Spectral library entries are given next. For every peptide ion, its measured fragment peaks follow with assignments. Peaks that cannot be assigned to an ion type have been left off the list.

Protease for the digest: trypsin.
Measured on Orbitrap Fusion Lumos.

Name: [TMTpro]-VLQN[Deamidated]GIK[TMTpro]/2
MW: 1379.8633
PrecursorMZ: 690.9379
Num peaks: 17
305.215 45 cleaved tag
376.290 35 a1
404.283 61 b1
451.320 100 y1
517.368 22 b2
564.403 15 y2
621.425 53 y3
645.427 22 b3
681.938 11 p-18^2
736.455 29 y4
760.452 51 b4
817.472 19 b5
847.486 10 y5-17
864.508 12 y5
902.569 10 a6
930.555 27 b6
977.597 50 y6
How sure: 0.99

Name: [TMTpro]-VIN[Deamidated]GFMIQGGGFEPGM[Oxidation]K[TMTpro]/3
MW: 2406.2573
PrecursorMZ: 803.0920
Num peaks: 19
305.213 22 cleaved tag
328.192 13 y3^2
344.718 17 y4-64^2
376.716 76 y4^2
404.282 35 b1
451.318 79 y1
517.364 31 b2
591.377 15 y3-64
598.351 13 y2
632.391 44 b3
655.374 26 y3
688.430 70 y4-64
689.414 36 b4
752.426 95 y4
836.480 79 b5
939.523 10 a6
967.521 100 b6
1052.611 12 a7
1080.606 50 b7
How sure: 0.95

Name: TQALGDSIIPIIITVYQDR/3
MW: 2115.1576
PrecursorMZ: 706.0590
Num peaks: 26
158.093 6 y1-17
175.119 21 y1
183.149 38 IP-28 internal
211.144 40 IP internal
230.114 24 b2
286.140 7 LGD internal
301.150 37 b3
324.229 26 IIP internal
386.243 6 a4
414.235 10 b4
418.206 12 y3
437.312 7 IIPI internal
581.266 58 y4
586.283 8 b6
637.430 7 PIIITV internal
655.301 13 b7-18
673.317 16 b7
680.336 33 y5
768.388 17 b8-18
781.384 100 y6
786.396 18 b8
881.473 12 b9-18
894.467 74 y7
899.485 19 b9
1007.550 63 y8
1217.689 62 y10
How sure: 0.99

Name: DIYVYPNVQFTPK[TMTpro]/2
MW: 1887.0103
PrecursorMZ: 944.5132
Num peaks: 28
136.076 22 Imm-Y
201.123 9 a2
212.102 19 PN internal
229.118 17 b2
235.144 7 YV-28 internal
263.139 8 YV internal
311.171 13 PNV internal
375.167 4 YPN internal
392.181 66 b3
439.230 10 PNVQ internal
451.319 17 y1
463.254 4 a4
474.232 5 VYPN internal
491.249 15 b4
548.373 100 y2
586.295 3 PNVQF internal
617.863 4 y8^2
631.409 6 y3-18
649.420 26 y3
796.488 17 y4
906.535 4 y5-18
924.548 8 y5
925.555 8 y5+i
1023.614 4 y6
1024.620 5 y6+i
1234.709 13 y8
1235.719 18 y8+i
1397.769 3 y9
How sure: 0.99

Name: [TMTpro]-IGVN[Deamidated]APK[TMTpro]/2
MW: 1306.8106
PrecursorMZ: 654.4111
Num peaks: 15
305.214 25 cleaved tag
390.303 21 a1
418.298 54 b1
451.319 33 y1
475.319 18 b2
546.393 10 a3
548.372 100 y2
574.387 23 b3
619.409 67 y3
689.415 82 b4
732.459 5 a5
734.442 20 y4
760.452 43 b5
833.504 5 y5
890.526 27 y6
How sure: 0.99